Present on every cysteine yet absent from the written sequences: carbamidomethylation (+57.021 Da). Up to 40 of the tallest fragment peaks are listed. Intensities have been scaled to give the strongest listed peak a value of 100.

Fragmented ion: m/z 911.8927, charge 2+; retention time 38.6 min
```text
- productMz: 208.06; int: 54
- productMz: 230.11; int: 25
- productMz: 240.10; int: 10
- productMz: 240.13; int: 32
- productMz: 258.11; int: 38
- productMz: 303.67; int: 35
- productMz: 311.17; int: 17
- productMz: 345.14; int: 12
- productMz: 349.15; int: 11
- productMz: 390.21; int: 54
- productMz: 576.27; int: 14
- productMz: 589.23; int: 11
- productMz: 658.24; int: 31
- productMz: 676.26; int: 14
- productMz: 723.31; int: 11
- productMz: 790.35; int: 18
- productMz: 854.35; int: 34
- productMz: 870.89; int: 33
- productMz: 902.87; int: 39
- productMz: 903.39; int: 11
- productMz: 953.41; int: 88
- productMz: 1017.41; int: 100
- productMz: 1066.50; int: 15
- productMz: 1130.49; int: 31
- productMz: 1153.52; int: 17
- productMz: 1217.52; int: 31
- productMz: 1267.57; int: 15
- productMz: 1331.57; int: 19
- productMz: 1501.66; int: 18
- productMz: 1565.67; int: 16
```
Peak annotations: 390.21 y4, 576.27 y6, 723.31 y7, 854.35 y8, 1017.41 y9, 1130.49 y10, 1217.52 y11, 1331.57 y12, 1565.67 y14, 258.11 b2, 345.14 b3, 790.35 y8-CH4SO, 953.41 y9-CH4SO, 1066.50 y10-CH4SO, 1153.52 y11-CH4SO, 1267.57 y12-CH4SO, 1501.66 y14-CH4SO, 240.10 b2-H2O, 589.23 b5-NH3, 676.26 b6-NH3, 230.11 a2, 902.87 prec-H2O^2+, 349.15 internal SFN
Plausible peptides:
1. QESFNSIYMM(ox)ADSGAR 85%
2. QESFNSIYM(ox)MADSGAR 10%
Localization is not certain.
PTMs: oxidation on M10
Error: +2.6 ppm
Bonds covered: 10 of 15
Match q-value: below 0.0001
Neutral mass: 1821.771 Da

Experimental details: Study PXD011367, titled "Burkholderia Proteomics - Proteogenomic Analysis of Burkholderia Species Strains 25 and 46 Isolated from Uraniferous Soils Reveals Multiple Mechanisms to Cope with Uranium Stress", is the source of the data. Sample: Burkholderia sp. H5.7(2011). Sample conditions: strain: SRS-46; genome: SAMN08567954; material: cells; treatment: untreated (no uranium); dose: 0 µM uranium; time: 1 day; medium: 4 M medium with 0.04% yeast extract. Protein digestion was performed with trypsin. Mass spectrometer: Q Exactive.